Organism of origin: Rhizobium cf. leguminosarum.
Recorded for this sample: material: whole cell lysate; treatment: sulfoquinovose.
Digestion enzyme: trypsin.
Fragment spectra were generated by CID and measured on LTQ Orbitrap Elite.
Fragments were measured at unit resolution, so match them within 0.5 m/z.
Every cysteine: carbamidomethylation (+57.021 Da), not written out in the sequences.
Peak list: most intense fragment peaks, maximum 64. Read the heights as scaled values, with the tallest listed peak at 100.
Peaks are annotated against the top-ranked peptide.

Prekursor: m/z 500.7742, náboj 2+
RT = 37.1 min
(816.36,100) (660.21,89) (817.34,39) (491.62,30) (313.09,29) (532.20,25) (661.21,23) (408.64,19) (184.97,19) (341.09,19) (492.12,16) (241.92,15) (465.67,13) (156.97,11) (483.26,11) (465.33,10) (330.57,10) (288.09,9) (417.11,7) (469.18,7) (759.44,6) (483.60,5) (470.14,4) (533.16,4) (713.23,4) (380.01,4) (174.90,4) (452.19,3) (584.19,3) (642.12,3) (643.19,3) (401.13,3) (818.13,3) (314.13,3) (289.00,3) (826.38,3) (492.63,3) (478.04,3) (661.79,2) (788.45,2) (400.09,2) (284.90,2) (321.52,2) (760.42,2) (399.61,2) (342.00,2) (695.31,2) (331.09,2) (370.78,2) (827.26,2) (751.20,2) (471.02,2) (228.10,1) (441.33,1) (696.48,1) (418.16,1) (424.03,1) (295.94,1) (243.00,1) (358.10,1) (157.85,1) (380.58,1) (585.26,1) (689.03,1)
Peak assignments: 174.90 [y1 +R]; 288.09 [y2 +L]; 417.11 [y3 +E]; 532.20 [y4 +D]; 660.21 [y5 +Q]; 330.57 [y5 2+]; 759.44 [y6 +V]; 816.36 [y7 +G]; 408.64 [y7 2+]; 465.67 [y8 2+ +L]; 184.97 [b2 +AL]; 241.92 [b3 +G]; 341.09 [b4 +V]; 469.18 [b5 +Q]; 584.19 [b6 +D]; 713.23 [b7 +E]; 826.38 [b8 +L]; 642.12 [y5-H2O]; 452.19 [b5-NH3]; 313.09 [a4]; 156.97 [y1-H2O or a2]; 491.62 [prec-H2O 2+]; 418.16 [y3 iso1]; 533.16 [y4 iso1]; 585.26 [b6 iso1]; 661.21 [y5 iso1]; 760.42 [y6 iso1]; 817.34 [y7 iso1]; 827.26 [b8 iso1]
ID: ALGVQDELR - high
Chemical formula: C42H73N13O15 | Precursor mass error: -1.1 ppm | Cleavages seen: 8 of 8